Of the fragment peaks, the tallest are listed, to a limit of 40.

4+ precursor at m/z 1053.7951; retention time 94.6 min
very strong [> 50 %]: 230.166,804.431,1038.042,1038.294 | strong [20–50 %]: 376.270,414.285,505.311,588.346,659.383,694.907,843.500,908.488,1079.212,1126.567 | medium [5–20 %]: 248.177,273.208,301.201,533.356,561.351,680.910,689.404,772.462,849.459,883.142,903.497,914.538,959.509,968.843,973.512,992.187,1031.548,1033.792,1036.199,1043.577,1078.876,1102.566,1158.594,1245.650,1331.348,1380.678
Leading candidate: [TMT6plex]-ALFQDVQK[TMT6plex]PSQDEWGK[TMT6plex]TQEAMEAALAM[Oxidation]EK[TMT6plex]
Assignment confidence: weak
Not ruled out: [TMT6plex]-ALFQDVQK[TMT6plex]PSQDEWGK[TMT6plex]TQEAM[Oxidation]EAALAMEK[TMT6plex] (very weak)
Same sequence; the site is what is uncertain.
Precursor neutral mass: 4211.151 Da
Assignments for the first candidate: {"y1 +K[TMT6plex]": 376.270, "y2 +E": 505.311, "b1 +[TMT6plex]-A": 301.201, "b2 +L": 414.285, "b3 +F": 561.351, "b4 +Q": 689.404, "b5 +D": 804.431, "b6 +V": 903.497, "b7 +Q": 1031.548, "b8²⁺ +K[TMT6plex]": 694.907, "b12²⁺": 908.488, "b20³⁺": 992.187, "b22³⁺ +ME": 1078.876, "b23³⁺ +A": 1102.566, "y3-CH4SO": 588.346, "y4-CH4SO": 659.383, "y5-CH4SO": 772.462, "y6-CH4SO": 843.500, "y7-CH4SO": 914.538, "y8-CH4SO": 1043.577, "y10-CH4SO": 1245.650, "a1": 273.208, "a3": 533.356, "tag ion": 230.166, "b22³⁺ M+1": 1079.212}

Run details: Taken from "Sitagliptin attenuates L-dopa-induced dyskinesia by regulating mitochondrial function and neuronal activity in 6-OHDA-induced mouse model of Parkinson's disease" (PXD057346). Sample species: Mus musculus. Conditions of this sample: run type: fraction series; material: striatum; mixed conditions: vehicle + L-dopa and sitagliptin + L-dopa; fraction: fraction 07. Protease for the digest: trypsin. Which instrument and fragmentation? Orbitrap Exploris 240 and HCD.